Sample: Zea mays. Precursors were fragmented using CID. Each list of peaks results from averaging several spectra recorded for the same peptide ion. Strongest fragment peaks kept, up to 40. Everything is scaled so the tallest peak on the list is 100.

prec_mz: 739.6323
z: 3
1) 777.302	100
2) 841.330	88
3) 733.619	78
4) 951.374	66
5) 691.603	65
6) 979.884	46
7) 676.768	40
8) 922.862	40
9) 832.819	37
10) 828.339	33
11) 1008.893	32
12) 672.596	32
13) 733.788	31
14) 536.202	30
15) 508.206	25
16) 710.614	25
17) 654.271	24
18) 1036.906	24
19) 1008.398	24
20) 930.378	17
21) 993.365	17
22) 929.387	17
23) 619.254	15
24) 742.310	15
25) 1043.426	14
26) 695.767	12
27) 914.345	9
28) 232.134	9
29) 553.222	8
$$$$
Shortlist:
1. SGGGGGYQSNN(deam)GHNTSSGSYDGR (fairly confident, 95%)
Molecular formula: C86H125N31O39
Calculated mass: 2215.8751 Da
Share of listed intensity explained: 96%
What each peak is: 232.13 y2 | 508.21 a7 | 536.20 b7 | 619.25 y12++ | 654.27 y6 | 672.60 y20+++ | 676.77 y13++ | 691.60 y21+++ | 710.61 y22+++ | 733.62 precursor-H2O+++ | 733.79 y14++ | 777.30 y15++ | 828.34 y8 | 832.82 y16-NH3++ | 841.33 y16++ | 914.35 y17-NH3++ | 922.86 y17++ | 929.39 y9 | 930.38 y9 M+1 | 951.37 y18++ | 979.88 y19++ | 993.37 b21++ | 1008.40 y20++ | 1008.89 y20++ M+1 | 1036.91 y21++ | 1043.43 y10